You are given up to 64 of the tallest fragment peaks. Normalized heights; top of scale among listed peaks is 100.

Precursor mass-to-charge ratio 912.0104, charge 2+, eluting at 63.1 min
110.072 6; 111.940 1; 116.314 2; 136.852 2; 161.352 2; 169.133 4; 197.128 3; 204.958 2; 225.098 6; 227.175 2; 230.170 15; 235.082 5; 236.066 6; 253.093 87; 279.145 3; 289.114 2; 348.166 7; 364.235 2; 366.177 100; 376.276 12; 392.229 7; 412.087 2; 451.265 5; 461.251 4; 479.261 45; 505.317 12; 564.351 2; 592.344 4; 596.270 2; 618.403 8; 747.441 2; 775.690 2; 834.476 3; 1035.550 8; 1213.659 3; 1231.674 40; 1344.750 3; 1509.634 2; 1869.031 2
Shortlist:
1. DHLLIPVSNSELEK[TMT6plex] - 99%
Molecular formula: C78[13C]4H136N19[15N]O26
Intensity explained: 92%
Cleavages seen: 10 of 13
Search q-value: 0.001
Protein: Dimethylarginine dimethylaminohydrolase 1 (DDAH1, G1SNI4)
Precursor neutral mass: 1822.006 Da
Ions assigned: 110.072 = H immonium; 169.133 = PV-CO internal; 197.128 = PV internal; 225.098 = a2; 227.175 = LL internal; 230.170 = whole tag; 235.082 = b2-H2O; 253.093 = b2; 289.114 = SNS internal; 348.166 = b3-H2O; 364.235 = HLL internal; 366.177 = b3; 376.276 = y1; 451.265 = a4; 461.251 = b4-H2O; 479.261 = b4; 505.317 = y2; 564.351 = a5; 592.344 = b5; 618.403 = y3; 747.441 = y4; 834.476 = y5; 1035.550 = y7; 1213.659 = y9-H2O; 1231.674 = y9; 1344.750 = y10

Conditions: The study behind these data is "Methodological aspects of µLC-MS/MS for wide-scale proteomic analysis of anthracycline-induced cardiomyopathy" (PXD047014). Species: Oryctolagus cuniculus. Recorded for this sample: strain: New Zealand White; material: left ventricular myocardium; tmt channels: daunorubicin-treated and saline control, 3 animals each. Cleaved with trypsin. Spectra were acquired by HCD fragmentation; the instrument was Q Exactive.